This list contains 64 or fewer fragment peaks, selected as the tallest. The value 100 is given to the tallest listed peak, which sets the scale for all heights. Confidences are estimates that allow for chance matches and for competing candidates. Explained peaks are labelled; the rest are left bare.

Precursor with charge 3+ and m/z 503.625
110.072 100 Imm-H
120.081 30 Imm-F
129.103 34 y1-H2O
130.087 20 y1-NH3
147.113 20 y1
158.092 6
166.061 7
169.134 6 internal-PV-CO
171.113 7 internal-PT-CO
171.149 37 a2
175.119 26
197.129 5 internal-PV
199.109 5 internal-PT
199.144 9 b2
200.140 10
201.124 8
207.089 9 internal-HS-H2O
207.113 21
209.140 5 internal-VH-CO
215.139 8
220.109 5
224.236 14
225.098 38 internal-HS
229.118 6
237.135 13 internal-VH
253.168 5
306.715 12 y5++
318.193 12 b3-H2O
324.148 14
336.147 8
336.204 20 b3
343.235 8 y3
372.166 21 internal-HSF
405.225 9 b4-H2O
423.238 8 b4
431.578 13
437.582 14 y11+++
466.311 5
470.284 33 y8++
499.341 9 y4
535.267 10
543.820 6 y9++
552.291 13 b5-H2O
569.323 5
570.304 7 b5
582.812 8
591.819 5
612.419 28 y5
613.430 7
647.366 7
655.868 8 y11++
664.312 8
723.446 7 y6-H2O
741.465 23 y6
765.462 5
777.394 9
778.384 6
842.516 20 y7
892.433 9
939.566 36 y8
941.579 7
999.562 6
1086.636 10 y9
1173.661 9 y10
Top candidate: VVHSFPTEIRPVK (0.99)
PTMs: none | Formula: C70H113N19O18 | Calculated monoisotopic mass: 1507.8511 Da | Explained intensity: 72% | Backbone bonds with an ion: 10 of 12 | Measured neutral mass: 1507.853 Da | Order not shown by the fragments: P11-V12

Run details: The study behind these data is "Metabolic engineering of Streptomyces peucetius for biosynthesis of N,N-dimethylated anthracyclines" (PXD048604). Sampled organism(s): Streptomyces peucetius subsp. caesius. The protein sample was treated with trypsin for digestion. MS2 spectra: HCD, acquired on Q Exactive HF.